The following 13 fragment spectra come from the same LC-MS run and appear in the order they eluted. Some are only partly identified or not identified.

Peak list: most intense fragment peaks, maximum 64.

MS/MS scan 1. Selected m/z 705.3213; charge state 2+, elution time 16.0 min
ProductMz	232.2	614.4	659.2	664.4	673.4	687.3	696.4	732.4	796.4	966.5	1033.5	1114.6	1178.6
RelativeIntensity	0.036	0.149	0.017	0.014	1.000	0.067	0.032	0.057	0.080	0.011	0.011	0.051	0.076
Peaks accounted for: 232.2 -> y2, 614.4 -> y6, 696.4 -> parent-H2O^2+, 796.4 -> b5, 966.5 -> b7, 1033.5 -> y10, 1178.6 -> b9
Sequence: [TMT6plex]-M[Oxidation]SGC[Carbamidomethyl]DLGPDGR - very likely
Calculated monoisotopic mass: 1408.6278 Da
Share of listed intensity explained: 25%
Bond coverage: 4 of 10
Protein: HLA class I histocompatibility antigen, C alpha chain (HLA-C, P10321)
Organism: Homo sapiens

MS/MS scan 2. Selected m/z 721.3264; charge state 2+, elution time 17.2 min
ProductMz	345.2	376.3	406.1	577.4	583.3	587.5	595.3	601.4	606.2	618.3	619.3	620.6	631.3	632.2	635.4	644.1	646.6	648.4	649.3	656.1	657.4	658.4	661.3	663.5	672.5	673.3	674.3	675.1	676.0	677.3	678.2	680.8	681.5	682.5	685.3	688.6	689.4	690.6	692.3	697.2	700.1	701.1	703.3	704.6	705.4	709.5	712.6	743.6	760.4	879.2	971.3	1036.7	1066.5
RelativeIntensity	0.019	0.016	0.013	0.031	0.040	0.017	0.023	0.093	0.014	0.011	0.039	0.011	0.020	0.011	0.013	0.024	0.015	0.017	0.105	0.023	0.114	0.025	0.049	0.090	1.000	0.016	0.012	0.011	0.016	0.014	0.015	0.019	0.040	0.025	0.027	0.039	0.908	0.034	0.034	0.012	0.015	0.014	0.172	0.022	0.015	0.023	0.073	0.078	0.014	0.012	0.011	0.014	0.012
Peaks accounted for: no ion series assigned
Sequence: [TMT6plex]-QLC[Carbamidomethyl]EM[Oxidation]EAC[Carbamidomethyl]R - very likely
Calculated monoisotopic mass: 1440.6362 Da
Share of listed intensity explained: 0%
Bond coverage: 0 of 8
Protein: Cerebellar degeneration-related protein 2-like (CDR2L, Q86X02)
Organism: Homo sapiens

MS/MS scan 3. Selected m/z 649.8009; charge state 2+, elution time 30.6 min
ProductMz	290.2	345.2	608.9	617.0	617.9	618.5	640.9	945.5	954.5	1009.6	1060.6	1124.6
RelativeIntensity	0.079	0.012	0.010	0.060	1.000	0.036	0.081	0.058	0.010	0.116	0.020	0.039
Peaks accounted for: 290.2 -> y2, 345.2 -> b1, 640.9 -> parent-H2O^2+, 954.5 -> y8, 1009.6 -> b7, 1124.6 -> b8
Sequence: [TMT6plex]-DMM[Oxidation]GLTDDR - toss-up; else [TMT6plex]-DM[Oxidation]MGLTDDR - toss-up
The doubt is over which residue is modified.
Protein: GTPase-activating protein and VPS9 domain-containing protein 1 (GAPVD1, Q14C86)
Organism: Homo sapiens

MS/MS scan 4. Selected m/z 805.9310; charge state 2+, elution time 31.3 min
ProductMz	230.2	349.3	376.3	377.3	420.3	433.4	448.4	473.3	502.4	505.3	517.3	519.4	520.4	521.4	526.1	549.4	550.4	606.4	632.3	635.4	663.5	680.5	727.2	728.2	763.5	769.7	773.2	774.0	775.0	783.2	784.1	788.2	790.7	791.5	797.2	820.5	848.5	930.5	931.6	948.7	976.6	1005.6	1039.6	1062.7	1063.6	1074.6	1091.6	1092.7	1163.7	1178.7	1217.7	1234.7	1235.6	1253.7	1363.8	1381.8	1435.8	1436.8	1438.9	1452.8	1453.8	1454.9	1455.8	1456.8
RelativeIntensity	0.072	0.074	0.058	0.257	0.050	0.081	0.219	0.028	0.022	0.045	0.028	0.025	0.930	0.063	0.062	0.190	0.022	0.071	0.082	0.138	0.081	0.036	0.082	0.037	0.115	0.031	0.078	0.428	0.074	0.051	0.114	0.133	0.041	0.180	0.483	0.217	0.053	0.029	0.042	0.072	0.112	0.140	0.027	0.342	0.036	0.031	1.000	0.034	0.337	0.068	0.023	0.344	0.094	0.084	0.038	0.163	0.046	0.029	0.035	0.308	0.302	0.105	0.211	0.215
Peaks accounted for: 349.3 -> a1, 376.3 -> y1, 377.3 -> b1, 420.3 -> a2, 433.4 -> y2, 448.4 -> b2, 502.4 -> y3-H2O, 520.4 -> y3, 549.4 -> b3, 550.4 -> b3 iso1, 606.4 -> b4, 635.4 -> y4, 663.5 -> b5, 763.5 -> y5, 791.5 -> b6, 797.2 -> parent-H2O^2+, 820.5 -> y6, 848.5 -> b7, 930.5 -> y7-H2O, 931.6 -> y7-NH3, 976.6 -> b8, 1005.6 -> y8, 1062.7 -> y9, 1074.6 -> b9-NH3, 1091.6 -> b9, 1092.7 -> b9 iso1, 1163.7 -> y10, 1178.7 -> b10, 1234.7 -> y11
Sequence: [TMT6plex]-FATGGQGQDSGK[TMT6plex] - near certain
Calculated monoisotopic mass: 1609.8466 Da
Share of listed intensity explained: 63%
Bond coverage: 11 of 11
Protein: Protein HIRA (HIRA, P54198)
Organism: Homo sapiens

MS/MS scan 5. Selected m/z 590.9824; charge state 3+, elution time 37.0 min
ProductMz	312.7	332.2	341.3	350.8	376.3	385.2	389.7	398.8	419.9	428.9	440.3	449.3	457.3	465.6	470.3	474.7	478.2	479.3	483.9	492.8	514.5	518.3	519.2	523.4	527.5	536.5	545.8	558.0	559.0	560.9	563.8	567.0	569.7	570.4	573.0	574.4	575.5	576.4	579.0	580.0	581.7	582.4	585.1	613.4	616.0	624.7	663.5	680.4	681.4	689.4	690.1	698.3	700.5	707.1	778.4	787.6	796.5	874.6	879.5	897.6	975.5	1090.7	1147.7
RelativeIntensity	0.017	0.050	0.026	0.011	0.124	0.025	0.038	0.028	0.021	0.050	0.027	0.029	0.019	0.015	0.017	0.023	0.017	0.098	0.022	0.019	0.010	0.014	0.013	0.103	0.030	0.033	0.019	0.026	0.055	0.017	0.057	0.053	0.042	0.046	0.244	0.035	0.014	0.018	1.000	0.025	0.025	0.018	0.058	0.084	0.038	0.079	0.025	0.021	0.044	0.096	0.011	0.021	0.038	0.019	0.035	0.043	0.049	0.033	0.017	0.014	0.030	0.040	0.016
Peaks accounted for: 341.3 -> y4^2+, 376.3 -> y1, 385.2 -> b7-H2O^2+, 398.8 -> y5^2+, 428.9 -> b8-H2O^2+, 449.3 -> y6^2+, 479.3 -> b9-H2O^2+, 523.4 -> y2, 536.5 -> y8^2+, 574.4 -> b11^2+, 613.4 -> b5, 663.5 -> y4-H2O, 681.4 -> y4, 689.4 -> b13-H2O^2+, 700.5 -> b6, 778.4 -> y5-H2O, 787.6 -> b7, 796.5 -> y5, 874.6 -> b8, 975.5 -> b9, 1090.7 -> b10
Sequence: [TMT6plex]-GGLGVSSSTDGTM[Oxidation]K[TMT6plex] - near certain
Calculated monoisotopic mass: 1769.9235 Da
Share of listed intensity explained: 32%
Bond coverage: 9 of 13
Protein: Proteasomal ATPase-associated factor 1 (PAAF1, Q9BRP4)
Organism: Homo sapiens

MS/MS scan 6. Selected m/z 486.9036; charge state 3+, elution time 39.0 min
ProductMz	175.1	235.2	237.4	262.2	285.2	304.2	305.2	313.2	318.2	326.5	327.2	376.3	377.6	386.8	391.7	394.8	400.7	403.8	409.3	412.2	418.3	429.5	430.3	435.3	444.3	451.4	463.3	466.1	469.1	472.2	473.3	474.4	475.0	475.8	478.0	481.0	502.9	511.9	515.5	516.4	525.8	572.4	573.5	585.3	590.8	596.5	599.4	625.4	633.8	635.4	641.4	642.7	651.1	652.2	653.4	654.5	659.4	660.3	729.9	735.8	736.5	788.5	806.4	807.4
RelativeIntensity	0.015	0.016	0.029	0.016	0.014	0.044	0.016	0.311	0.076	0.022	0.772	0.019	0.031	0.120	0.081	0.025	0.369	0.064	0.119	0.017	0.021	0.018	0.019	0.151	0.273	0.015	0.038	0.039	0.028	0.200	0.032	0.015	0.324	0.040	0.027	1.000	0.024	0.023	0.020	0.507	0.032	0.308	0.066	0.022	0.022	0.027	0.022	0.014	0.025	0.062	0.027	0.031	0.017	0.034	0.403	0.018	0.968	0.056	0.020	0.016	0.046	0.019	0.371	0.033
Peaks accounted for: 327.2 -> b4^2+, 391.7 -> b5-H2O^2+, 400.7 -> b5^2+, 403.8 -> y6^2+, 409.3 -> y3, 435.3 -> b6-H2O^2+, 444.3 -> b6^2+, 472.2 -> y7^2+, 481.0 -> parent-H2O^3+, 516.4 -> b3, 525.8 -> b7^2+, 572.4 -> y4, 573.5 -> y4 iso1, 599.4 -> b8^2+, 635.4 -> b4-H2O, 641.4 -> y5-H2O, 653.4 -> b4, 654.5 -> b4 iso1, 659.4 -> y5, 660.3 -> y5 iso1, 806.4 -> y6, 807.4 -> y6 iso1
Sequence: [TMT6plex]-NGDHFSYFSR - near certain
Calculated monoisotopic mass: 1457.6891 Da
Share of listed intensity explained: 77%
Bond coverage: 6 of 9
Protein: DNA ligase 3 (LIG3, P49916)
Organism: Homo sapiens

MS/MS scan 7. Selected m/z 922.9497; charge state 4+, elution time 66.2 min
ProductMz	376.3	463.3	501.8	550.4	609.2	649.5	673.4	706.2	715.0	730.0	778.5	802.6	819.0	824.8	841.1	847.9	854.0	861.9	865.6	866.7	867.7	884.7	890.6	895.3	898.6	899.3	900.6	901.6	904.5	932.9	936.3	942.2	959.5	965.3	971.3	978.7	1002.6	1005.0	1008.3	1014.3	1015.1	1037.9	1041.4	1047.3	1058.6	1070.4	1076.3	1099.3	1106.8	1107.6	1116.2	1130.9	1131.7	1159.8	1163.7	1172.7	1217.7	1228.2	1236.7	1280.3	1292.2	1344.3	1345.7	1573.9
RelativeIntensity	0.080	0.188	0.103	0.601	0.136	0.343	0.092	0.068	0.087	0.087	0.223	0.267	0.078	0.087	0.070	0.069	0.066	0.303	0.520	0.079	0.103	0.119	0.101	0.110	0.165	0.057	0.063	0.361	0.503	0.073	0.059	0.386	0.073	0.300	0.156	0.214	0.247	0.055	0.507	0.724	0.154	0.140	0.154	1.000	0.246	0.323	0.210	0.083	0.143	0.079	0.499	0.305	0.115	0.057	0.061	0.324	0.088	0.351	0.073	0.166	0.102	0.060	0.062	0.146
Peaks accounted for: 376.3 -> y1, 463.3 -> y2, 501.8 -> b7^2+, 550.4 -> y3, 649.5 -> y4, 673.4 -> b4, 715.0 -> y11^2+, 730.0 -> b11^2+, 778.5 -> y5, 802.6 -> b5, 824.8 -> y20^3+, 841.1 -> y13^2+, 854.0 -> y21^3+, 861.9 -> b21^3+, 865.6 -> y6, 866.7 -> y6 iso1, 884.7 -> y14^2+, 901.6 -> b6, 904.5 -> b22^3+, 942.2 -> b23^3+, 971.3 -> b24^3+, 978.7 -> y7, 1002.6 -> b7, 1005.0 -> b16^2+, 1014.3 -> b25^3+, 1047.3 -> b26^3+, 1058.6 -> y17^2+, 1076.3 -> b27^3+, 1106.8 -> y8, 1116.2 -> y18^2+, 1130.9 -> b18^2+, 1159.8 -> b19^2+, 1163.7 -> y19-H2O^2+, 1172.7 -> y19^2+, 1217.7 -> b9, 1228.2 -> b20^2+, 1236.7 -> y20^2+, 1280.3 -> y21^2+, 1292.2 -> b21^2+, 1344.3 -> y22^2+, 1345.7 -> b10, 1573.9 -> b12
Sequence: [TMT6plex]-LNSEEVTQSQLDSC[Carbamidomethyl]TSHDGHQQLSEVSSK[TMT6plex] - near certain
Calculated monoisotopic mass: 3687.7688 Da
Share of listed intensity explained: 77%
Bond coverage: 22 of 28
Protein: Trimethylguanosine synthase (TGS1, Q96RS0)
Organism: Homo sapiens

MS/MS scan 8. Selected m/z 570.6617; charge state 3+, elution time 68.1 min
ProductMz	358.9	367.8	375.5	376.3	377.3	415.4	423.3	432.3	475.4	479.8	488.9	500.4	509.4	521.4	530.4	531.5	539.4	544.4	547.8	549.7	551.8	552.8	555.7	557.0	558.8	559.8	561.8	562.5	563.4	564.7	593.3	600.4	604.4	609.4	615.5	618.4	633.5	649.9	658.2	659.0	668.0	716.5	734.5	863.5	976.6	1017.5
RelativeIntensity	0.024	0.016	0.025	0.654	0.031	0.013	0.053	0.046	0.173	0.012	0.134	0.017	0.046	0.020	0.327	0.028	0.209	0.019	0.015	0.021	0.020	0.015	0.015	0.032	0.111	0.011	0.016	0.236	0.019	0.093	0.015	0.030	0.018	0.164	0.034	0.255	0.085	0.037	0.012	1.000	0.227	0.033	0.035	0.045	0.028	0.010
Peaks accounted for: 376.3 -> y1, 377.3 -> y1 iso1, 423.3 -> b7-H2O^2+, 432.3 -> b2, 475.4 -> y2, 488.9 -> b8^2+, 530.4 -> b9-H2O^2+, 539.4 -> b9^2+, 562.5 -> y3, 563.4 -> y3 iso1, 564.7 -> parent-H2O^3+, 600.4 -> b4-H2O, 609.4 -> b11-H2O^2+, 615.5 -> y4-H2O, 618.4 -> b4, 633.5 -> y4, 659.0 -> b12-H2O^2+, 668.0 -> b12^2+, 716.5 -> y5-H2O, 734.5 -> y5, 863.5 -> b7, 976.6 -> b8
Sequence: [TMT6plex]-SDVSSSALTASVK[TMT6plex] - near certain
Calculated monoisotopic mass: 1708.9613 Da
Share of listed intensity explained: 87%
Bond coverage: 8 of 12
Protein: Huntingtin (HTT, P42858)
Organism: Homo sapiens

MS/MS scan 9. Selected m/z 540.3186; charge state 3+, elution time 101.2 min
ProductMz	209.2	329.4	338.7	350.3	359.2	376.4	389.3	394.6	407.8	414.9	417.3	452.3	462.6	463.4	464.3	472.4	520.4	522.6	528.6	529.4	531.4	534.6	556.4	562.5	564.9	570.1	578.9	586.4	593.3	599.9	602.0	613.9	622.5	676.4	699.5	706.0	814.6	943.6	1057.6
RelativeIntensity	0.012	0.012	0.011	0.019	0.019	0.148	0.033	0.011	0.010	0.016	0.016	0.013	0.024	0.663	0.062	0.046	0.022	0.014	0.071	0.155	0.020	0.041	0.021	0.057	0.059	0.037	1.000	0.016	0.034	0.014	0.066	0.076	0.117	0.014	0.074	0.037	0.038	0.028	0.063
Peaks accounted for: 376.4 -> y1, 463.4 -> y2, 464.3 -> y2 iso1, 472.4 -> b7^2+, 520.4 -> b8-H2O^2+, 529.4 -> b3, 562.5 -> y3, 570.1 -> b9-H2O^2+, 578.9 -> b9^2+, 586.4 -> b4, 622.5 -> b10^2+, 676.4 -> y4, 699.5 -> b5, 814.6 -> b6, 943.6 -> b7, 1057.6 -> b8
Sequence: [TMT6plex]-VSLGLDENVSK[TMT6plex] - near certain
Calculated monoisotopic mass: 1617.9343 Da
Share of listed intensity explained: 80%
Bond coverage: 8 of 10
Protein: 3-hydroxy-3-methylglutaryl-coenzyme A reductase (HMGCR, P04035)
Organism: Homo sapiens

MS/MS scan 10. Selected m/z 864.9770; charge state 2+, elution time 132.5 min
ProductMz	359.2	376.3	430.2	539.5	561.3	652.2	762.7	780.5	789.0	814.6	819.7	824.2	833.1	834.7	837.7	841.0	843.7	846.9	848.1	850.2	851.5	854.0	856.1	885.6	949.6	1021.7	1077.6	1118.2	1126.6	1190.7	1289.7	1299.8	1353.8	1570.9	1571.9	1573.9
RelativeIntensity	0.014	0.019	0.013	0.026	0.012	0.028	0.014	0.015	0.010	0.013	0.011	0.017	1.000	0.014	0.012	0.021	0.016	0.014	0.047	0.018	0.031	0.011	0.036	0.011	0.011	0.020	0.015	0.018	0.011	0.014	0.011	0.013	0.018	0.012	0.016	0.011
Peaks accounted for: 539.5 -> y2, 851.5 -> y5, 856.1 -> parent-H2O^2+, 1021.7 -> y7
Sequence: [TMT6plex]-EAMM[Oxidation]GLAQIYK[TMT6plex] - toss-up; else [TMT6plex]-EAMM[Oxidation]GLAQLYK[TMT6plex] - long shot
The I/L forms fit the peaks equally well.

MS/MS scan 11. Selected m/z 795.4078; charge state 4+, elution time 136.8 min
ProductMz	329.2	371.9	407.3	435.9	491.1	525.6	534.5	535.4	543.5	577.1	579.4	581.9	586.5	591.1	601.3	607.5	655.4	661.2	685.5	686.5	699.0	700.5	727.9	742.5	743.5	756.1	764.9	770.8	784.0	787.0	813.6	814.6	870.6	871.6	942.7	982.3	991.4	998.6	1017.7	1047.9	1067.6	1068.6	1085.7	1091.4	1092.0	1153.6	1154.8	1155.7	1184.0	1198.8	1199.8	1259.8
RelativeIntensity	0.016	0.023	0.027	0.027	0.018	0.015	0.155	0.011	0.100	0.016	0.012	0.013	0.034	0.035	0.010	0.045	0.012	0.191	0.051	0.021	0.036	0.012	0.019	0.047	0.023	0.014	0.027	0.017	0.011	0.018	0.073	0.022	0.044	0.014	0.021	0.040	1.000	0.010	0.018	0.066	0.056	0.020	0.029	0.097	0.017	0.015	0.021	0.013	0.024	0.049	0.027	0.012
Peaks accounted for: 543.5 -> b9^2+, 586.5 -> b3, 661.2 -> y19^3+, 685.5 -> b4, 686.5 -> b4 iso1, 742.5 -> b5, 743.5 -> b5 iso1, 813.6 -> b6, 814.6 -> b6 iso1, 870.6 -> b7, 871.6 -> b7 iso1, 942.7 -> y18^2+, 991.4 -> y19^2+, 1047.9 -> y20^2+, 1067.6 -> b9-H2O, 1091.4 -> y21^2+, 1198.8 -> b10, 1199.8 -> b10 iso1
Sequence: [TMT6plex]-GLWVGAGQSLPSSQAYSHGGLMADHLPGR - very likely
Calculated monoisotopic mass: 3177.5981 Da
Share of listed intensity explained: 70%
Bond coverage: 9 of 28
Protein: Transcription regulator protein BACH2 (BACH2, Q9BYV9)
Organism: Homo sapiens

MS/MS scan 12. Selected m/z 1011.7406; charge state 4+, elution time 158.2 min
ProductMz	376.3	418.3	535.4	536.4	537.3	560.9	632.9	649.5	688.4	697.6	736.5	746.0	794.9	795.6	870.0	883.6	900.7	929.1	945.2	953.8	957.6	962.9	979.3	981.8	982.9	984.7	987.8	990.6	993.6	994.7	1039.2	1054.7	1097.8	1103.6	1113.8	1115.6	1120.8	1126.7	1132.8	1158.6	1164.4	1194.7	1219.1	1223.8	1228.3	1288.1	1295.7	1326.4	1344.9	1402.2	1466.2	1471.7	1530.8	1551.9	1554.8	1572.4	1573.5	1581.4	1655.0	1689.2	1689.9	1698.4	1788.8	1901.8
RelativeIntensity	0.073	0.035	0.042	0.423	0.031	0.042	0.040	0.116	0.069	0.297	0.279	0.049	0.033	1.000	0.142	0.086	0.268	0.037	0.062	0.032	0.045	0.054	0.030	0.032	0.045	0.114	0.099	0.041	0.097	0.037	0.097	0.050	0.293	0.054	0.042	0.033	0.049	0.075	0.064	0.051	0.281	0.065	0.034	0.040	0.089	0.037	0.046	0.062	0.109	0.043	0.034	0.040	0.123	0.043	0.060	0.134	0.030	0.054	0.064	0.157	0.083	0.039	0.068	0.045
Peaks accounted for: 376.3 -> y1, 418.3 -> b6^2+, 536.4 -> y2, 537.3 -> y2 iso1, 560.9 -> b9^2+, 632.9 -> b11^2+, 649.5 -> y3, 697.6 -> b12^2+, 736.5 -> y4, 746.0 -> b13^2+, 795.6 -> b14^2+, 883.6 -> y5, 900.7 -> b16^2+, 929.1 -> b17^2+, 984.7 -> y6, 993.6 -> b18^2+, 1103.6 -> b9-NH3, 1113.8 -> y7, 1120.8 -> b9, 1164.4 -> b21-H2O^2+ or b21-NH3^2+, 1219.1 -> y19-H2O^2+, 1228.3 -> y19^2+, 1326.4 -> y21^2+, 1344.9 -> b24^2+, 1402.2 -> b25^2+, 1466.2 -> b26^2+, 1530.8 -> b27^2+, 1572.4 -> b28-H2O^2+, 1581.4 -> b28^2+, 1655.0 -> b29^2+, 1689.2 -> b30-H2O^2+, 1698.4 -> b30^2+
Sequence: [TMT6plex]-SQGPVHITAGSEPVPIGEDEDDDLDQETFSIC[Carbamidomethyl]K[TMT6plex] - near certain
Calculated monoisotopic mass: 4042.9359 Da
Share of listed intensity explained: 69%
Bond coverage: 18 of 32
Protein: Chromodomain-helicase-DNA-binding protein 2 (CHD2, O14647)
Organism: Homo sapiens

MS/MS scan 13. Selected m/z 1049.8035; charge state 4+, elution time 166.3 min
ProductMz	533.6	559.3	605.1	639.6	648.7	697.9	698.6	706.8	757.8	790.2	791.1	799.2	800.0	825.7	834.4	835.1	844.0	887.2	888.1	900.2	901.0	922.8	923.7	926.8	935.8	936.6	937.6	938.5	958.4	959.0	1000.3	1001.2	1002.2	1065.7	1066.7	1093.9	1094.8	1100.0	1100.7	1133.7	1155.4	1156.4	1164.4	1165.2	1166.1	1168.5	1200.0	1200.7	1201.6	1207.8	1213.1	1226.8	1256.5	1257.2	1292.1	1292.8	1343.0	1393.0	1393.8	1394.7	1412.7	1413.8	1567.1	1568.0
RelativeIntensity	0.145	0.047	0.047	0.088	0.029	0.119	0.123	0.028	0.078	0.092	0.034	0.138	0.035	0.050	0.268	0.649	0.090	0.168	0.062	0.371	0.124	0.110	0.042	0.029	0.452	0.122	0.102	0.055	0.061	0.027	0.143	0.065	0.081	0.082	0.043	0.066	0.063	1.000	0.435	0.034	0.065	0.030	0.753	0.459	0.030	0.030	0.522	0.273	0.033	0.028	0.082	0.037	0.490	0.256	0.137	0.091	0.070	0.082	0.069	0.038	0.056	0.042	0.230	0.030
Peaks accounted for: 533.6 -> y8^2+, 887.2 -> y14^2+, 900.2 -> b16^2+, 922.8 -> y15^2+ or y25-H2O^3+, 935.8 -> b17^2+, 1000.3 -> b18^2+, 1065.7 -> y8, 1066.7 -> y8 iso1, 1100.0 -> y19^2+, 1164.4 -> y20^2+, 1200.0 -> y21^2+, 1213.1 -> b23^2+, 1226.8 -> b10, 1256.5 -> y22^2+, 1292.1 -> y23^2+, 1393.0 -> y25^2+, 1412.7 -> b12, 1413.8 -> b12 iso1
Sequence: [TMT6plex]-YVSATSVTSTSVTTAIAEPVSAAPC[Carbamidomethyl]LHEAPPPPVDSK[TMT6plex] - very likely
Calculated monoisotopic mass: 4195.1764 Da
Share of listed intensity explained: 48%
Bond coverage: 9 of 36
Protein: Msx2-interacting protein (SPEN, Q96T58)
Organism: Homo sapiens

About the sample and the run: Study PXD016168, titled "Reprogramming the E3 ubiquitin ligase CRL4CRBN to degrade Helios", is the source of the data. Taxonomy: Homo sapiens. The study develops small-molecule molecular glues that reprogram the CRL4-CRBN E3 ligase to degrade the Treg transcription factor Helios. Global proteomics in Jurkat cells treated with DMSO (triplicate) or 1 µM of compound ALV1 or ALV2 for 4 hours assesses degradation selectivity, with all conditions multiplexed in one TMT 11-plex pool analysed as 24 fractions. Sample conditions: run type: fraction series; strain: Jurkat; material: cells; health: T-cell acute lymphoblastic leukemia cell line; time: 4 hours; tmt channels: vehicle (DMSO) x3, ALV1 1 µM, ALV2 1 µM; fraction: 12. Digestion: trypsin. Setup: Orbitrap Fusion Lumos, CID. Expect fragment mass errors of up to 0.5 m/z.